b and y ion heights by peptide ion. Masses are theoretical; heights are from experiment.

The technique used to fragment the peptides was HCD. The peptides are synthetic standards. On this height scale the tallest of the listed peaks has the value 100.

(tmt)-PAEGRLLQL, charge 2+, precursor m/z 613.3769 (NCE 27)
• 260.160 15 y2
• 370.716 20 b5++
• 398.260 12 b2
• 427.258 12 b6++
• 483.800 19 b7++
• 486.329 6 y4
• 527.303 54 b3
• 547.830 100 b8++
• 584.324 5 b4
• 699.451 52 y6
• 828.494 14 y7
• 899.531 7 y8
• 966.593 6 b7

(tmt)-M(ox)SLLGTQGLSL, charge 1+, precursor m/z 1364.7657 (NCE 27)
• 377.206 25 b1
• 464.238 16 b2
• 577.322 55 b3
• 690.406 100 b4
• 747.427 27 b5
• 788.451 11 y8
• 848.475 30 b6
• 976.534 38 b7
• 988.567 19 y10
• 1033.555 16 b8
• 1146.639 33 b9
• 1233.671 28 b10

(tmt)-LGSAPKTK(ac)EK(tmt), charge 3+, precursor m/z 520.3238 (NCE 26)
• 338.216 4 y3++
• 376.276 33 y1
• 388.739 14 y4++
• 392.250 10 b6++
• 442.774 11 b7++
• 487.308 4 b3
• 505.318 100 y2
• 527.827 32 b8++
• 592.348 9 b9++
• 675.424 21 y3
• 776.472 19 y4
• 783.493 3 b6

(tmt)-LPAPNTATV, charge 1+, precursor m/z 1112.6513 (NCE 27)
• 343.254 36 b1
• 440.307 4 b2
• 511.344 53 b3
• 602.314 40 y6
• 673.352 3 y7
• 722.440 7 b5
• 770.404 100 y8
• 823.488 11 b6
• 894.525 21 b7
• 995.572 15 b8

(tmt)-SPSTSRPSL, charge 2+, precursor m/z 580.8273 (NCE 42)
• 132.102 2 y1
• 219.134 18 y2
• 316.187 54 y3
• 317.202 100 b1
• 422.730 4 y8++
• 423.238 60 b6++
• 471.764 6 b7++
• 472.288 4 y4
• 501.287 40 b3
• 515.280 18 b8++
• 559.320 14 y5
• 602.335 32 b4
• 660.367 8 y6
• 689.367 24 b5
• 747.400 10 y7
• 844.452 62 y8
• 845.468 34 b6

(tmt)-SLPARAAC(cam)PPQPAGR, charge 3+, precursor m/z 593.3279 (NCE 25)
• 175.119 36 y1
• 232.140 4 y2
• 317.202 13 b1
• 361.701 42 y7++
• 377.742 34 b5++
• 400.230 14 y4
• 413.261 6 b6++
• 430.286 16 b2
• 441.716 6 y8++
• 448.779 7 b7++
• 528.795 52 b8++
• 577.321 25 b9++
• 625.342 14 y6
• 674.849 22 y13++
• 689.877 100 b11++
• 722.394 67 y7
• 731.391 14 y14++
• 773.922 15 b13++
• 802.432 47 b14++
• 882.425 14 y8
• 953.462 9 y9
• 1024.499 18 y10

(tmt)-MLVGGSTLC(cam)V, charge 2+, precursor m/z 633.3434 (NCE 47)
• 118.086 5 y1
• 278.117 24 y2
• 361.211 73 b1
• 474.295 100 b2
• 573.363 44 b3
• 630.385 25 b4
• 687.406 30 b5
• 774.438 26 b6
• 875.486 5 b7

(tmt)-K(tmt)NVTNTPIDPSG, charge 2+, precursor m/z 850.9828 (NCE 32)
• 163.071 5 y2
• 260.124 56 y3
• 375.151 20 y4
• 558.843 70 b6++
• 585.288 9 y6
• 587.428 7 b1
• 607.369 4 b7++
• 663.911 17 b8++
• 686.336 1 y7
• 701.471 5 b2
• 721.424 100 b9++
• 769.951 1 b10++
• 800.539 6 b3
• 813.467 1 b11++
• 901.587 4 b4
• 1015.630 11 b5
• 1116.678 12 b6
• 1326.815 3 b8
• 1441.842 6 b9

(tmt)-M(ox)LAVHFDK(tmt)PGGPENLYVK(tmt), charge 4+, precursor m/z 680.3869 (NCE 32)
• 238.176 1 y2++
• 319.707 4 y3++
• 376.276 70 y1
• 399.231 19 b5++
• 472.765 3 b6++
• 472.941 10 b8+++
• 475.344 100 y2
• 490.290 4 b2
• 524.299 1 b10+++
• 530.278 10 b7++
• 543.306 7 b11+++
• 561.327 12 b3
• 575.657 1 b12+++
• 618.671 13 b13+++
• 638.407 91 y3
• 651.866 7 y10++
• 656.685 51 b14+++
• 660.395 43 b4
• 687.051 6 y14+++
• 694.380 31 b15+++
• 708.907 24 b8++
• 748.734 4 b16+++
• 751.492 12 y4
• 757.434 1 b9++
• 785.944 1 b10++
• 797.454 4 b5
• 814.455 6 b11++
• 830.495 10 y11++
• 865.534 7 y5
• 888.009 9 y12++
• 927.503 4 b13++
• 944.523 3 b6
• 961.543 15 y13++
• 984.524 9 b14++
• 994.577 4 y6
• 1030.073 1 y14++
• 1041.066 4 b15++
• 1059.549 3 b7
• 1091.630 1 y7
• 1205.673 1 y9
• 1302.725 4 y10

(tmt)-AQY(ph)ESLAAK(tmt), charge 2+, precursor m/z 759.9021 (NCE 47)
• 301.207 100 b1
• 376.276 73 y1
• 429.266 81 b2
• 447.313 47 y2
• 518.350 39 y3
• 631.434 10 y4
• 672.296 20 b3
• 718.466 14 y5
• 801.338 24 b4
• 847.509 3 y6
• 888.370 18 b5
• 1001.454 10 b6
• 1072.491 6 b7

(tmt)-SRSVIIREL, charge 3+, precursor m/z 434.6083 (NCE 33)
• 132.102 14 y1
• 237.155 64 b2++
• 280.671 21 b3++
• 317.202 7 b1
• 330.206 14 b4++
• 386.748 64 b5++
• 415.261 14 y7++
• 417.246 43 y3
• 443.290 50 b6++
• 530.330 100 y4
• 643.414 79 y5
• 742.482 14 y6
• 829.514 14 y7